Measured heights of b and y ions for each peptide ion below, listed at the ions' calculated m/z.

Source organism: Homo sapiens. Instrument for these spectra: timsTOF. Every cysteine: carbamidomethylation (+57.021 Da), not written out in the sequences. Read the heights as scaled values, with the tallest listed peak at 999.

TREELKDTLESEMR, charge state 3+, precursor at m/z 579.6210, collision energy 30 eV
306.159 (231) y2+
382.684 (170) y6++
387.199 (184) b3+
433.208 (98) y7++
435.202 (148) y3+
436.727 (250) b7++
487.251 (143) b8++
516.241 (366) b4+
522.234 (396) y4+
543.793 (133) b9++
554.769 (79) y9++
608.314 (241) b10++
611.311 (101) y10++
629.325 (540) b5+
651.277 (999) y5+
651.830 (167) b11++
716.352 (204) b12++
740.353 (87) y12++
757.420 (104) b6+
764.361 (266) y6+
781.872 (179) b13++
865.408 (183) y7+
872.447 (34) b7+
973.495 (48) b8+
980.435 (366) y8+
1108.530 (89) y9+

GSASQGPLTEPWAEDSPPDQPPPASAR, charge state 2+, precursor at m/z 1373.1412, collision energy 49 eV
695.383 (799) y7+
823.442 (939) y8+
928.437 (819) b10+
1132.575 (899) y11+
1613.708 (999) b16+

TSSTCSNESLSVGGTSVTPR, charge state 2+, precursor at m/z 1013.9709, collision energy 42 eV
377.167 (739) b4+
472.288 (370) y4+
774.410 (972) y8+
1067.431 (999) b10+
1073.595 (684) y11+
1160.627 (766) y12+

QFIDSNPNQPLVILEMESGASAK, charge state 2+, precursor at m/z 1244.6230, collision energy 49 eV
276.134 (576) b2+
305.182 (729) y3+
376.219 (294) y4+
389.218 (217) b3+
433.241 (500) y5+
504.245 (405) b4+
520.273 (999) y6+
591.277 (329) b5+
649.315 (317) y7+
705.320 (970) b6+
780.356 (317) y8+
802.373 (681) b7+
909.398 (540) y9+
916.416 (294) b8+
1022.482 (306) y10+
1044.474 (411) b9+
1135.566 (347) y11+
1234.635 (294) y12+
1254.611 (229) b11+
1353.680 (411) b12+
1444.772 (353) y14+
1466.764 (170) b13+
1579.848 (341) b14+

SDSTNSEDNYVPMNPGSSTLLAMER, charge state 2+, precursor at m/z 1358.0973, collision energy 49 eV
506.239 (749) y4+
592.221 (890) b6+
1113.397 (905) b10+
1212.465 (999) b11+
1275.636 (593) y12+

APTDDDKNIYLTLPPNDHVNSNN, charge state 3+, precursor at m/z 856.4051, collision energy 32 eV
554.244 (344) y10++
610.786 (419) y11++
674.325 (471) b12++
717.852 (614) y13++
730.867 (999) b13++
970.448 (419) b9+
1010.429 (333) y9+
1107.481 (632) y10+
1246.595 (356) b11+
1248.585 (373) y22++

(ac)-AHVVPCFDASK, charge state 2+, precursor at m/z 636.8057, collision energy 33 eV
251.114 (351) b2+
305.182 (268) y3+
350.182 (246) b3+
420.209 (160) y4+
449.251 (319) b4+
546.303 (287) b5+
567.277 (239) y5+
706.334 (239) b6+
727.308 (160) y6+
824.361 (999) y7+
923.429 (239) y8+
968.429 (230) b8+
1022.498 (198) y9+

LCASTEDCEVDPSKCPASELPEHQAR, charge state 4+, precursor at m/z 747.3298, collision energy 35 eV
274.122 (999) b2+
369.188 (616) y6++
374.215 (280) y3+
511.274 (352) y4+
617.812 (559) y11++
640.316 (599) y5+
697.828 (280) y12++
737.369 (679) y6+
850.453 (519) y7+
853.918 (368) y15++
911.431 (464) y16++
979.496 (392) y8+
1025.487 (871) y18++
1066.382 (903) b9+
1066.528 (647) y9+
1068.930 (767) b19++
1105.502 (320) y19++
1137.565 (264) y10+
1165.450 (727) b10+
1227.537 (272) y21++
1234.617 (352) y11+
1321.577 (352) y23++

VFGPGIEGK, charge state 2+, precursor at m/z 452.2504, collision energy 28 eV
247.144 (177) b2+
333.177 (168) y3+
446.261 (216) y4+
503.282 (704) y5+
600.335 (364) y6+
657.357 (999) y7+
804.425 (453) y8+

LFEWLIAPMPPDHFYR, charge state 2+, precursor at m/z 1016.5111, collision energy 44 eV
338.182 (565) y2+
576.282 (890) b4+
689.366 (485) b5+
802.450 (333) b6+
873.487 (304) b7+
1159.535 (999) y9+
1230.572 (376) y10+
1343.656 (319) y11+